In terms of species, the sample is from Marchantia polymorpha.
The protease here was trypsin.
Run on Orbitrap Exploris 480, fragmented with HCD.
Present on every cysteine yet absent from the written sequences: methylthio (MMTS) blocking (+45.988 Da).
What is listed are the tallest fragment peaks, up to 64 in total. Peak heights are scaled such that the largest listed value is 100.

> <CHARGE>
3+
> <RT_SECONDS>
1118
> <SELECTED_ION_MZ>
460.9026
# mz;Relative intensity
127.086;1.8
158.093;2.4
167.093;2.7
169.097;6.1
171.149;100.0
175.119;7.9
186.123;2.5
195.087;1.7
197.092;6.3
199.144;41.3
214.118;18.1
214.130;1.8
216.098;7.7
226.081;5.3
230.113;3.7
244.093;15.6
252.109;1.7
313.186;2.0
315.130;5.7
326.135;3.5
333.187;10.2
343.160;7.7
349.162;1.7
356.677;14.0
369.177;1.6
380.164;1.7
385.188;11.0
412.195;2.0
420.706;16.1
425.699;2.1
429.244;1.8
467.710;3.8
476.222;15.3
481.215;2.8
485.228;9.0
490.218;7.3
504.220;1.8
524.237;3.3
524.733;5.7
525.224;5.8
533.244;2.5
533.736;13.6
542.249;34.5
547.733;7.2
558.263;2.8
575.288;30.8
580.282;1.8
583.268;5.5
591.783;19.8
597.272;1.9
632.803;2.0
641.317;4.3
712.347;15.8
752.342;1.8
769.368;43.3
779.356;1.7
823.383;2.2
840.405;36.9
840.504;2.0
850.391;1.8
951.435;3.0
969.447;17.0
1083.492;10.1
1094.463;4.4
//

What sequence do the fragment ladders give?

Neutral precursor mass: 1379.686 Da, from m/z 460.9026 at charge 3+.

Take water plus a proton (19.018) as the start and read the y series from the C-terminus:
y1 175.119: +156.101 = R
y3 333.187: +158.068 = possibly A + S, or G + T (order not shown)
y5 575.288: +242.101 = possibly N + Q (order not shown)
y6 712.347: +137.059 = H
y7 769.368: +57.021 = G
y8 840.405: +71.037 = A
y9 969.447: +129.042 = E
y10 1083.492: +114.045 = N
From: last y ion; to: whole peptide (MH+); difference: 297.20 = a gap (residues unknown)

Combined: [gap 297.20]NEAGH[gap 242.101][gap 158.068]R. These steps give only the mass of each gap.

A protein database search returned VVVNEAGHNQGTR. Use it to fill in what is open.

VVV accounts for the 297.20 gap (calc. 297.205).
NQ accounts for the 242.101 gap (calc. 242.102).
GT accounts for the 158.068 gap (calc. 158.069).
The peptide's calculated mass is 1379.691 Da.

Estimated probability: 99%
Fragment matches: a2 = 171.149, y7 = 769.368, b2 = 199.144, y8 = 840.405, y10^2 = 542.249, y5 = 575.288, y11^2 = 591.783, internal VN = 214.118, y9 = 969.447, y8^2 = 420.706, y6 = 712.347, internal NE = 244.093, y9-18^2 = 476.222, y6^2 = 356.677, y10-17^2 = 533.736, y7^2 = 385.188, y3 = 333.187, y10 = 1083.492, y9^2 = 485.228, y1 = 175.119, internal NE-28 = 216.098, internal VNE = 343.160, internal NEA = 315.130, y11-17^2 = 583.268, internal NE-18 = 226.081, y12^2 = 641.317, y9-18 = 951.435, y5-17 = 558.263, internal GH-28 = 167.093, internal VN-28 = 186.123, y10-18^2 = 533.244, y1-17 = 158.093, y8-17 = 823.383, y12-17^2 = 632.803, internal VVN = 313.186, y8-17^2 = 412.195, y7-17 = 752.342, internal HN = 252.109, internal HNQ = 380.164, internal GH = 195.087